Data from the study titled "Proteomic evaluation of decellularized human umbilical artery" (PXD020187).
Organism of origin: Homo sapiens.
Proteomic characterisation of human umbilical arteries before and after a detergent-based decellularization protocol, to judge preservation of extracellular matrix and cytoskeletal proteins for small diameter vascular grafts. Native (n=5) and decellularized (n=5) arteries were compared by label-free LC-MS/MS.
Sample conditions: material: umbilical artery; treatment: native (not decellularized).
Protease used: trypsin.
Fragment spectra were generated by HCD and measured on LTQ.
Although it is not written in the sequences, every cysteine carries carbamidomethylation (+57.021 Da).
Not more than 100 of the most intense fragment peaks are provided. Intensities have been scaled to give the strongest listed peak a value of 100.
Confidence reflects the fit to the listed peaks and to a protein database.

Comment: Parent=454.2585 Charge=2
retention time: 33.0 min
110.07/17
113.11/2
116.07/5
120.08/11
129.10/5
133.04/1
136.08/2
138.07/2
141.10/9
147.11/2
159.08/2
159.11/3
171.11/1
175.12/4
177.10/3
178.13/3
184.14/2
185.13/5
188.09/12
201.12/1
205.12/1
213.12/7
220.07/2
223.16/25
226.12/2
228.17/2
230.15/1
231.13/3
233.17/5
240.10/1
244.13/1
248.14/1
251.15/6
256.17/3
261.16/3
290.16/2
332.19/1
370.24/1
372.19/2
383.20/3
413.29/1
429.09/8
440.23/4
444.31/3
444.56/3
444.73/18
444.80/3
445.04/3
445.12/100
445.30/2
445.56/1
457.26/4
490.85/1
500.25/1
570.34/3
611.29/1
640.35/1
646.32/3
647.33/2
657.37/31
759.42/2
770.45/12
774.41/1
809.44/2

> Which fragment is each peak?
175.12 -> y1, 457.26 -> y4, 570.34 -> y5, 657.37 -> y6, 770.45 -> y7, 251.15 -> b2, 383.20 -> y3-NH3, 440.23 -> y4-NH3, 223.16 -> a2, 110.07 -> imm(H)

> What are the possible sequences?
HISIGPQR
Confidence: very strong

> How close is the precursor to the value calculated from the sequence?
The deviation from the calculated m/z of 454.2591 is -1.2 ppm.